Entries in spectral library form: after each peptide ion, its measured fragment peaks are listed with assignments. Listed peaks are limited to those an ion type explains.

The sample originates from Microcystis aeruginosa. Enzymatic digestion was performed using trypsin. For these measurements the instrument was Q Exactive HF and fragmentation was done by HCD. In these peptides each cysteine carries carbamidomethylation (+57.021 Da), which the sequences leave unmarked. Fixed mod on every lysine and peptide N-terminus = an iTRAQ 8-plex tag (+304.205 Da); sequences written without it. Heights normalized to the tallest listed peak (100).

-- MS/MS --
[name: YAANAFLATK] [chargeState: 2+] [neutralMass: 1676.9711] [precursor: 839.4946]
       质荷比       相对强度         归属
================================
   136.075       13.5 Y immonium
   305.208       76.1    tag ion
   440.277       26.4         a1
   451.315      100.0         y1
   468.273       82.7         b1
   539.308       47.7         b2
   552.362       22.3         y2
   561.327       54.0   y8-H2O^2
   610.347       21.1         b3
   623.400       27.5         y3
   724.391       31.6         b4
   736.482       13.4         y4
   795.426       45.9         b5
   942.493       36.1         b6
  1055.579       16.7         b7
Posterior probability: 99%